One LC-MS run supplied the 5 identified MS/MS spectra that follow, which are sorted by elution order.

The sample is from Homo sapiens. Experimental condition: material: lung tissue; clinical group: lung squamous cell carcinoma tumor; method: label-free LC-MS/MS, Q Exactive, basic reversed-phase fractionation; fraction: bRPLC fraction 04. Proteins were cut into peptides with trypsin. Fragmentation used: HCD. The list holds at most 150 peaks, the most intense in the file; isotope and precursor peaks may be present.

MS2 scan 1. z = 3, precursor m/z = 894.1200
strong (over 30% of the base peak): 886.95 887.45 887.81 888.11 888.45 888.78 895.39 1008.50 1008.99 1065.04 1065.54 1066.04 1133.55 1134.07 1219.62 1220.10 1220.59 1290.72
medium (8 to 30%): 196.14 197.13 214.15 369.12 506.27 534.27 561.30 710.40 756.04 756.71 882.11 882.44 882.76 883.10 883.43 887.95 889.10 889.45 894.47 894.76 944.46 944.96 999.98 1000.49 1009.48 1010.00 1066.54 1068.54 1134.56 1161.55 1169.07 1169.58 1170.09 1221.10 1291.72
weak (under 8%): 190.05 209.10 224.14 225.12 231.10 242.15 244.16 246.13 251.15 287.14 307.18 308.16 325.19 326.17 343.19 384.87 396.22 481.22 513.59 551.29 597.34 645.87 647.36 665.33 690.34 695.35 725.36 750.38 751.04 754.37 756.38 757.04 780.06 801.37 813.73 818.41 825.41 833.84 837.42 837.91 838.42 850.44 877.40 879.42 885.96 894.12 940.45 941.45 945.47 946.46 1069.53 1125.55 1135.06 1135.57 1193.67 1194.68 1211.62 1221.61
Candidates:
  QLTAHLQDVNRELTNQQEASVER isolated at M+1 [fairly confident, 90%]
Molecular formula: C110H183N37O41
Peak annotations:
888.45	parent-NH3+++ M+1
888.78	parent-NH3+++ M+2
888.11	parent-NH3+++
1065.54	y18++ M+1
1066.04	y18++ M+2
1065.04	y18++
886.95	y15++
887.45	y15++ M+1
1133.55	y19++
1219.62	y21++
1008.50	y17++
534.27	b5-NH3+
887.95	y15++ M+2
1066.54	y18++ M+3
944.46	y16++
1170.09	y20++ M+2
214.15	a2+
1169.58	y20++ M+1
1000.49	y17-NH3++ M+1
561.30	y5+
944.96	y16++ M+1
1169.07	y20++
999.98	y17-NH3++
1161.55	y10+
818.41	y7+
647.36	b6-NH3+
837.42	y14++
251.15	HL internal
242.15	b2+
224.14	b2-H2O+
325.19	b3-H2O+
396.22	b4-H2O+
343.19	b3+
326.17	b3-NH3+
690.34	y6+
946.46	y8+
225.12	b2-NH3+
209.10	AH internal
801.37	y7-NH3+
287.14	y2-NH3+
551.29	b5+

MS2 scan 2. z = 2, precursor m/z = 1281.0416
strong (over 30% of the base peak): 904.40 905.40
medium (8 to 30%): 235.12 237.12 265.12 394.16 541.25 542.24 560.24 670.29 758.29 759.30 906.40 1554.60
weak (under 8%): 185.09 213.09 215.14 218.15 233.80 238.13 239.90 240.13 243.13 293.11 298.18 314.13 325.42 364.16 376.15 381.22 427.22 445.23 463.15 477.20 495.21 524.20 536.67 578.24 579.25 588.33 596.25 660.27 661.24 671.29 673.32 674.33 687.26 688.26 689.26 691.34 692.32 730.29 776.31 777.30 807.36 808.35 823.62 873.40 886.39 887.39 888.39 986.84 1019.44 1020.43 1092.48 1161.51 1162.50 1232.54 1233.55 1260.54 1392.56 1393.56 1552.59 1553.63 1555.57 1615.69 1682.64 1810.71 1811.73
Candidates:
  TYETTLEK[Carbamyl]C[Carbamidomethyl]C[Carbamidomethyl]AAADPHEC[Carbamidomethyl]YAK [confident, 99%]
Molecular formula: C106H161N29O39S3 | Precursor error: +0.7 ppm
Peak annotations:
904.40	y7+
905.40	y7+ M+1
906.40	y7+ M+2
237.12	a2+
265.12	b2+
541.25	y4+
758.29	PHEC[Carbamidomethyl]YA internal
235.12	PH internal
670.29	y5+
394.16	b3+
759.30	PHEC[Carbamidomethyl]YA internal M+1
381.22	y3+
687.26	PHEC[Carbamidomethyl]Y internal
807.36	y6+
886.39	y7-H2O+
376.15	b3-H2O+
671.29	y5+ M+1
596.25	b5+
888.39	y7-H2O+ M+2
887.39	y7-H2O+ M+1
524.20	PHEC[Carbamidomethyl] internal
1552.59	y13+
688.26	PHEC[Carbamidomethyl]Y internal M+1
1019.44	y8+
578.24	b5-H2O+
1392.56	y12+
238.13	a2+ M+1
185.09	DP-CO internal
495.21	b4+
477.20	b4-H2O+
691.34	b6-H2O+
1233.55	y11+ M+1
1161.51	y10+
1393.56	y12+ M+1
1232.54	y11+
689.26	PHEC[Carbamidomethyl]Y internal M+2
579.25	b5-H2O+ M+1
293.11	YE internal
213.09	DP internal
445.23	ETTL internal
215.14	TL internal
218.15	y2+
463.15	C[Carbamidomethyl]C[Carbamidomethyl]AA internal
243.13	LE internal

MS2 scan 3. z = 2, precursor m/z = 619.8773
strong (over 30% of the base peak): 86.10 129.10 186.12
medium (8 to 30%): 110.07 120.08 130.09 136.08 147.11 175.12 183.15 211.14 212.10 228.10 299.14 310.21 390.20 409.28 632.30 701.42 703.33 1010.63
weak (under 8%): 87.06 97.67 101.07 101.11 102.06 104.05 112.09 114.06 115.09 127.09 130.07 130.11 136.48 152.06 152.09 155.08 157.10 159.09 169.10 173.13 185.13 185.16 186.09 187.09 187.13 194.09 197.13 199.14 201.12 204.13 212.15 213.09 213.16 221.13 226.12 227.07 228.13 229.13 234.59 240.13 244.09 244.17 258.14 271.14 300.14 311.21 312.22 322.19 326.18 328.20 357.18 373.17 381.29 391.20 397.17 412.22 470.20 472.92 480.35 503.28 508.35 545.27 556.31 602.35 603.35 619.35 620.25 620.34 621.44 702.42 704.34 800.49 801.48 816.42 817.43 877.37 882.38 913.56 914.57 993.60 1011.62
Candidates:
  [Carbamyl]-GKPLVVVINEK [confident, 99%]
Molecular formula: C56H99N15O16 | Precursor error: +0.5 ppm
Peak annotations:
129.10	y1-H2O+
86.10	Imm-L/I
310.21	PLV internal
409.28	PLVV internal
147.11	y1+
1010.63	y9+
212.10	b2-NH3+
130.09	y1-NH3+
701.42	y6+
390.20	y3+
800.49	y7+
508.35	PLVVV internal
503.28	y4+
602.35	y5+
130.11	y1-H2O+ M+1
373.17	y3-NH3+
229.13	b2+
87.06	Imm-N
603.35	y5+ M+1
102.06	Imm-E
914.57	y8+ M+1
993.60	y9-NH3+
702.42	y6+ M+1
913.56	y8+
311.21	PLV internal M+1
357.18	INE internal
621.44	PLVVVI internal
101.11	Imm-K
258.14	y2-H2O+
391.20	y3+ M+1
326.18	b3+

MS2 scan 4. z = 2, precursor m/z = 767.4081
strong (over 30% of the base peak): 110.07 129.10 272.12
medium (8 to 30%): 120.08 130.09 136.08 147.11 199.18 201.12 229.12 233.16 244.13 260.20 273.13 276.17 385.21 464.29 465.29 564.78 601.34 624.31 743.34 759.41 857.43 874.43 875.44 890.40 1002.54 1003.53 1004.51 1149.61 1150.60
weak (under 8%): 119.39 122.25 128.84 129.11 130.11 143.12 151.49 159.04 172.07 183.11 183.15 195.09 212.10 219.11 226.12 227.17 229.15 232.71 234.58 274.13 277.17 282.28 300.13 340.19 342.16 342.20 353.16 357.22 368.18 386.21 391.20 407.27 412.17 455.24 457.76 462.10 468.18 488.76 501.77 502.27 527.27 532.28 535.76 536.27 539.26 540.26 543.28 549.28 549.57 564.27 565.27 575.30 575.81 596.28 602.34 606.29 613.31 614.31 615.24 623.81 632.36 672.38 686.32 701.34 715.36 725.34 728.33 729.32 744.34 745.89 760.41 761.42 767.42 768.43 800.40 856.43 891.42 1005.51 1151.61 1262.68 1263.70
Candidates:
  [Carbamyl]-DLLFKDSAHGFLK [confident, 99%]
Molecular formula: C71H108N18O20 | Precursor error: +1.9 ppm
Peak annotations:
272.12	b2+
129.10	y1-H2O+
110.07	Imm-H
874.43	y8+
385.21	b3+
120.08	Imm-F
147.11	y1+
1149.61	y10+
1002.54	y9+
273.13	b2+ M+1
260.20	y2+
875.44	y8+ M+1
601.34	y5+
276.17	FK internal
759.41	y7+
464.29	y4+
130.09	y1-NH3+
244.13	a2+
199.18	LL-CO internal
857.43	y8-NH3+
856.43	y8-H2O+
357.22	a3+
501.77	y9++
386.21	b3+ M+1
575.81	y10++ M+1
342.16	HGF internal
227.17	LL internal
391.20	FKD internal
407.27	y3+
159.04	b1+
564.27	b10++
575.30	y10++
672.38	y6+
195.09	HG internal
274.13	b2+ M+2
1262.68	y11+
130.11	y1-H2O+ M+1
535.76	b9++
353.16	SAHG internal
502.27	y9++ M+1
277.17	FK internal M+1
455.24	HGFL internal
532.28	b4+

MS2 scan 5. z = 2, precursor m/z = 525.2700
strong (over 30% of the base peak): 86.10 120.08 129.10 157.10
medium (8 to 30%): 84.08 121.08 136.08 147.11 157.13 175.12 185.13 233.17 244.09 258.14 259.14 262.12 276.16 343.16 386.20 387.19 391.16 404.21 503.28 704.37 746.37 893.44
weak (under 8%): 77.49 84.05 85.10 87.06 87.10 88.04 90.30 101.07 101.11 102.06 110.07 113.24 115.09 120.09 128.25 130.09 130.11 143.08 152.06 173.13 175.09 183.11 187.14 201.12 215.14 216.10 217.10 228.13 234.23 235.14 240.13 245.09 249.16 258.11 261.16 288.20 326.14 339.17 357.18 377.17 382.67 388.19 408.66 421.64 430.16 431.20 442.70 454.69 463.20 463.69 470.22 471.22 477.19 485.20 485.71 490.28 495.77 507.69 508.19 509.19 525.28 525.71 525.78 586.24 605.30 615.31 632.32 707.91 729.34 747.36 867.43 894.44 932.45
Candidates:
  [Carbamyl]-LFNEVQEK [fairly confident, 90%]
Molecular formula: C46H72N12O16 | Precursor error: +6.2 ppm
Peak annotations:
129.10	a1+
86.10	Imm-L/I
120.08	Imm-F
157.10	b1+
84.08	Imm-K-NH3
746.37	y6+
503.28	y4+
387.19	y3-NH3+
147.11	y1+
386.20	y3-H2O+
404.21	y3+
244.09	NE internal
262.12	FN internal
893.44	y7+
276.16	y2+
258.14	y2-H2O+
121.08	Imm-F M+1
391.16	FNE internal
343.16	NEV internal
130.09	y1-NH3+
258.11	QE internal
632.32	y5+
130.11	a1+ M+1
87.10	Imm-L/I M+1
84.05	Imm-E-H2O
228.13	VQ internal
357.18	EVQ internal
87.06	Imm-N
245.09	NE internal M+1
102.06	Imm-E
729.34	y6-NH3+
388.19	y3-NH3+ M+1
471.22	NEVQ internal
339.17	EVQ-H2O internal
894.44	y7+ M+1
101.11	Imm-K
101.07	Imm-Q
216.10	NE-CO internal